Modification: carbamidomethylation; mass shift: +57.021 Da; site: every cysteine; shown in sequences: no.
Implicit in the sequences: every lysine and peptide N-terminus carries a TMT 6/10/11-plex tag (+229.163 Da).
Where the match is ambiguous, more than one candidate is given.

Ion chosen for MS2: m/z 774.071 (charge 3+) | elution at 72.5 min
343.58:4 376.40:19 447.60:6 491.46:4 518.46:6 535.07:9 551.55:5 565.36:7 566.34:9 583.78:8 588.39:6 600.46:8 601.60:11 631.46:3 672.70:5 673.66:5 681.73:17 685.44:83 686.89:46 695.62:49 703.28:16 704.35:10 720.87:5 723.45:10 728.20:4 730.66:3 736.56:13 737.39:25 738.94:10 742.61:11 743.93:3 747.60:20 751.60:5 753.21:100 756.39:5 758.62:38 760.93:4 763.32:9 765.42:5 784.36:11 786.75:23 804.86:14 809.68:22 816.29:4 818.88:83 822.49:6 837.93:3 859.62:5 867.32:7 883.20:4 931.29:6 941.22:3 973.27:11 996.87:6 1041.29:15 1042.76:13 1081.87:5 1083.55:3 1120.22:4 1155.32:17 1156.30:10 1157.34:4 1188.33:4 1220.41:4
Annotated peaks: y1 376.40; y8++ 583.78; y3 588.39; b4 600.46; y4 685.44; b10++ 695.62; b5 763.32; y5 784.36; b12++ 818.88; y6 931.29; b15++ 973.27; b7 1041.29; b8 1155.32; b8 iso1 1156.30
Top hit: SIAVYYDNPHM[Oxidation]VPPDK
ID confidence: very strong
PTMs: oxidation on M11 | Formula: C100[13C]8H164N22[15N]2O30S | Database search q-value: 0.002 | Organism: Homo sapiens | Order taken from the database: S1-V4, Y6-D7, P9-H10, P14-D15

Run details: Species: Homo sapiens. Conditions of this sample: run type: fraction series; material: hiPSC-derived pancreatic endocrine cells and adult pancreatic islets (mixed in TMT pool); extract: basic pH reversed-phase peptide fraction. The digesting enzyme was trypsin. The instrument in this experiment was Orbitrap Fusion; ions were fragmented by CID. Low-resolution MS/MS; allow 0.5 m/z on fragment masses.